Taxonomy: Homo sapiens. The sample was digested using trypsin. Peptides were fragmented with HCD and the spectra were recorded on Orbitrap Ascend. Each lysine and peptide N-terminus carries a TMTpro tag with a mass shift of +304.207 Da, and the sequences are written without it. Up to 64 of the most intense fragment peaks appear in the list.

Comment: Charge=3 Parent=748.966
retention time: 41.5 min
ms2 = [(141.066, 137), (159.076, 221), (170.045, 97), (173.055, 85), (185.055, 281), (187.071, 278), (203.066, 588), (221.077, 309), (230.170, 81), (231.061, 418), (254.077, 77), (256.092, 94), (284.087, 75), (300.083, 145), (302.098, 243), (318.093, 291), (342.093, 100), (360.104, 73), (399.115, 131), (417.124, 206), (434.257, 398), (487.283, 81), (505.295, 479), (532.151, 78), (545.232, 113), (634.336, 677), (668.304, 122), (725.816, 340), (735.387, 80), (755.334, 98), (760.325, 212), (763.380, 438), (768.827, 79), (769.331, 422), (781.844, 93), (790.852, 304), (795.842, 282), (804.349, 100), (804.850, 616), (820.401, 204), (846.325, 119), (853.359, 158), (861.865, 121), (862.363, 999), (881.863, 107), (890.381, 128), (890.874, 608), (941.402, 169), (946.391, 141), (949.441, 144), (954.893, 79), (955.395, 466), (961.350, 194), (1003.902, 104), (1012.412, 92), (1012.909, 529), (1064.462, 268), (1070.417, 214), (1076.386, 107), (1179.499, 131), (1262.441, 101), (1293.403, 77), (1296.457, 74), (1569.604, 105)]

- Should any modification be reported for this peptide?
  Yes (deamidation on N13).

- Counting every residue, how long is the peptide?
  It has 18 residues.

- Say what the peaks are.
  862.363 b13²⁺, 634.336 b3, 804.850 b12²⁺, 890.874 b14²⁺, 203.066 y2-H2O, 1012.909 b16²⁺, 505.295 b2, 955.395 b15²⁺, 763.380 b4, 769.331 b11²⁺, 231.061 internal-DD, 434.257 b1, 725.816 b10²⁺, 221.077 y2, 318.093 y3-H2O, 795.842 b12-H2O²⁺, 187.071 internal-EG, 1064.462 b7, 302.098 internal-GED, 159.076 internal-SA, 1070.417 b17²⁺, 760.325 b11-H2O²⁺, 417.124 internal-GEDD, 820.401 b5, 853.359 b13-H2O²⁺, 949.441 b6, 946.391 b15-H2O²⁺, 141.066 internal-SA-H2O, 1179.499 b8, 668.304 b9²⁺, 881.863 b14-H2O²⁺, 1003.902 b16-H2O²⁺, 342.093 internal-EDD-H2O, 173.055 internal-N[Deamidated]G, 487.283 b2-H2O, 735.387 a4, 284.087 internal-GED-H2O, 360.104 internal-EDD

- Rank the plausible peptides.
  EAEEGEDDRDSAN[Deamidated]GEDDS 98%

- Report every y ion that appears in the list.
  y2.

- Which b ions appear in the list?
  b1, b2, b3, b4, b5, b6, b7, b8, b9, b10, b11, b12, b13, b14, b15, b16 and b17.

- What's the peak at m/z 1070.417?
  mz=1070.417; ion=b17²⁺; description=the first 17 residues (EAEEGEDDRDSANGEDD), charge 2+